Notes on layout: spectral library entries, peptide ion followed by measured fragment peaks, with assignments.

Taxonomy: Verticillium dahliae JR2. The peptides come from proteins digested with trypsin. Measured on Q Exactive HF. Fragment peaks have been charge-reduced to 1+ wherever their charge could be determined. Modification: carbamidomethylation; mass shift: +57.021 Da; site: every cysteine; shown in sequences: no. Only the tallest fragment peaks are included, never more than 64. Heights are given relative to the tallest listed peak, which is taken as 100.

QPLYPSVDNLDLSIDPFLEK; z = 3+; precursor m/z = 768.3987
<pre>
173.1287|6 int. LS-CO
175.1193|2
183.1123|2 int. LS-H2O
183.1490|2 int. PL-CO
185.0922|4 int. PS
200.1393|4 int. NL-CO
201.1237|13 int. LS
208.1077|4 b2-H2O
211.1441|3 int. PL
217.1338|8 int. PF-CO
228.1337|3 int. NL
229.1180|6 int. LD
230.0774|8 int. DN
230.1135|4
245.1289|13 int. PF
249.1595|9
258.1442|6 y2-H2O
266.1492|4
276.1549|6 y2
294.1808|8
298.1393|8 int. DLS-H2O
316.1508|4 int. DLS
321.1928|3 b3-H2O
322.1776|4 b3-NH3
339.2024|4 b3
343.1617|5 int. DNL
358.2119|9 int. PFL
360.1559|8 int. DPF
389.2391|12 y3
399.1868|12 int. PSVD
457.2444|11
458.1864|2 int. DNLD
473.2408|5 int. IDPF
484.2563|13 b4-H2O
485.2417|15 b4-NH3
487.2549|10 int. PFLE
502.2675|8 b4
513.2316|8 int. PSVDN
536.3059|6 y4
615.3545|3 y5-H2O
626.3176|5 int. PSVDNL
633.3614|100 y5
668.3419|9 b6-H2O
673.3471|3
686.3527|6 b6
694.3869|5
724.3126|4
741.3366|12
748.3893|24 y6
750.3809|5
785.4216|11 b7
861.4711|19 y7
882.4371|12 b8-H2O
890.5139|6
891.4872|2
900.4458|12 b8
904.3974|3
948.5034|42 y8
996.4749|14 b9-H2O
1014.4906|18 b9
1061.5868|19 y9
1176.6119|25 y10
1224.5775|13 b11-H2O
1242.5905|5 b11
</pre>
ID confidence: 99%

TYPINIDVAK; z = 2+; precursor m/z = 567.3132
<pre>
84.0815|11 Imm-K-NH3
86.0971|20 Imm-L/I
101.0712|11
102.0555|3
110.0714|2
117.9670|3
120.0812|16
129.1029|16 y1-H2O
130.0659|5
130.0863|4 y1-NH3
132.0804|4
135.5002|2
136.0760|27 Imm-Y
147.1129|13 y1
157.5101|3
159.0918|21
159.1125|14
175.1192|4
183.1501|45 int. PI-CO
187.1072|4
192.1022|4
201.0325|4
211.1438|16 int. PI
215.1399|3
218.0589|11
218.1511|5 y2
221.0922|2
225.3125|2
228.1339|11 int. IN
237.1241|100 a2
244.1658|12
246.1236|4
249.1609|3
265.1195|5 b2
314.1713|4
317.2187|8 y3
320.1082|2
325.1873|49 int. PIN
341.1830|3
343.1594|12 int. NID
345.2121|9
358.2073|18
410.2755|3
432.2451|12 y4
435.2576|12 y8^2
438.2725|4 int. PINI
442.2684|37
464.0695|2
543.3176|5
553.3011|17 int. PINID
635.3373|3
652.3596|4
659.3744|43 y6
757.8695|2
772.4540|9 y7
856.4144|3
869.5134|32 y8
883.2773|2
900.0327|2
915.4859|4
</pre>
ID confidence: 99%